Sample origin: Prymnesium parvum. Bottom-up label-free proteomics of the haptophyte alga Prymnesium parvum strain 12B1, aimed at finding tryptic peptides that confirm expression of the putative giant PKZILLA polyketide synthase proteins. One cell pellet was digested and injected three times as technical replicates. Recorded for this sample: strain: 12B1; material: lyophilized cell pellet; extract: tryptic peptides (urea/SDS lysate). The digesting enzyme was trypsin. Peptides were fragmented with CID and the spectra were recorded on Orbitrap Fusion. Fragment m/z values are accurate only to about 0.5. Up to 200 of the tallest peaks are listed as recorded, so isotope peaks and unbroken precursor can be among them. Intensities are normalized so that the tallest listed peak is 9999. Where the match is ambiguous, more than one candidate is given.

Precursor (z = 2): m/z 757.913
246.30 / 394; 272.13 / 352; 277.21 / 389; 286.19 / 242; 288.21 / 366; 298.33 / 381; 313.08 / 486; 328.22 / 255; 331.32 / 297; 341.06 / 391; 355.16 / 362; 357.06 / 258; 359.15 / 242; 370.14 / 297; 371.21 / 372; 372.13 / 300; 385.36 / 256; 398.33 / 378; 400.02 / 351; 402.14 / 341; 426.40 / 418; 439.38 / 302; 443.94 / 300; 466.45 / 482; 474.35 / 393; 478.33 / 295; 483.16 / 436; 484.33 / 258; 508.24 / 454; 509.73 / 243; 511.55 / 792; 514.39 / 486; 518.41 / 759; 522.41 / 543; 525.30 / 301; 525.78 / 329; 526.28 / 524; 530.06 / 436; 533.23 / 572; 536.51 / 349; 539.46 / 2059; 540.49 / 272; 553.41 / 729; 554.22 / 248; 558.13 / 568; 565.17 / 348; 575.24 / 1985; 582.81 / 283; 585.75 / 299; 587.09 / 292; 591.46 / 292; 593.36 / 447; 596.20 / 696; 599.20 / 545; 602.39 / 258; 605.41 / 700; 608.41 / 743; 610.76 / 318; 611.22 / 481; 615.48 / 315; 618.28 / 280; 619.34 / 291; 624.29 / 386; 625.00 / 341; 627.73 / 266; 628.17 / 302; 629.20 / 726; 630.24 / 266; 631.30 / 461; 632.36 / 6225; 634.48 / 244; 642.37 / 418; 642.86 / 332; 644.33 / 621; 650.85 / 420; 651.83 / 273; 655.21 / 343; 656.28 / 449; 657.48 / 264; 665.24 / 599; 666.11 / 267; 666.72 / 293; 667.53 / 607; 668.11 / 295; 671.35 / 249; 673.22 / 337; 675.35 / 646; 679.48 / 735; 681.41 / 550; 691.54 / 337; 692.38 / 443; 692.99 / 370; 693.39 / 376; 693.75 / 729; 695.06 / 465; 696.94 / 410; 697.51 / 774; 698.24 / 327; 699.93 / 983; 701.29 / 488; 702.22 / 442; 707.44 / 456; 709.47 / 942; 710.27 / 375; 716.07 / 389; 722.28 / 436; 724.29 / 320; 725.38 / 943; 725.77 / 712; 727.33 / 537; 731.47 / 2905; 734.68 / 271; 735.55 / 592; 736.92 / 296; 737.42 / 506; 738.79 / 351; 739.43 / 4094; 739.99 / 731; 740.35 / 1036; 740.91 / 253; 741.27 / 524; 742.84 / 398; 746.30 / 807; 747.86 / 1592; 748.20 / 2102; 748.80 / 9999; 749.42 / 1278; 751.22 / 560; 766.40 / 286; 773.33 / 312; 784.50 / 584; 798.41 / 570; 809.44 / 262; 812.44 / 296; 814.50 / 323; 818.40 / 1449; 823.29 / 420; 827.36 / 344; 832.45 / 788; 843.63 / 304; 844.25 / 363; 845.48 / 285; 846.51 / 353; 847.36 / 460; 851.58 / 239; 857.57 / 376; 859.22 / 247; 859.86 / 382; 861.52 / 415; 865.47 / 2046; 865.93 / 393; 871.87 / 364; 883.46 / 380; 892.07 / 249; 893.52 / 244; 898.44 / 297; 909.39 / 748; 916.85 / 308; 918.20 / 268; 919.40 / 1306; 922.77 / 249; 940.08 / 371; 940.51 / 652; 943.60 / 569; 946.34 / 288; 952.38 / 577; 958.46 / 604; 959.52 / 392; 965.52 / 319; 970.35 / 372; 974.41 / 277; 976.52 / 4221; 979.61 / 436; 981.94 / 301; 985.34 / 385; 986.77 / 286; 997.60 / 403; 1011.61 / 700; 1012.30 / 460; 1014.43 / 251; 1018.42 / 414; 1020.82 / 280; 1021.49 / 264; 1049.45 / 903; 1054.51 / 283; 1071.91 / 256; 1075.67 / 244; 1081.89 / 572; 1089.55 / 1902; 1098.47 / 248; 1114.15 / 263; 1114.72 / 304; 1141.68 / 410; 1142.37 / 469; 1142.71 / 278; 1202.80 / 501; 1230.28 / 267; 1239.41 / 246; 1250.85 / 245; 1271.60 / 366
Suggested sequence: LAQLLGTSVGGGNTAR
How sure: 99%
Modifications: none
Formula: C63H111N21O22
Theoretical neutral mass: 1513.8213 Da
Intensity explained: 32%
Bond coverage: 9 of 15
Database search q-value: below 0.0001
Protein: Kinesin motor domain-containing protein (AB1Y20_000718, A0AB34K5L5)
Location: 1096-1111
Residues whose order the peaks leave open: L1-L4, G12-T14, A15-R16
Peak labels: 246.30 y(2), 426.40 b(4), 522.41 b(5)-17, 539.46 b(5), 540.49 b(5)+i, 575.24 y(6), 632.36 y(7), 679.48 b(7)-18, 697.51 b(7), 731.47 y(8), 748.80 parent-18^2, 784.50 b(8), 818.40 y(9), 865.47 b(9)-18, 919.40 y(10), 976.52 y(11), 997.60 b(11), 1089.55 y(12)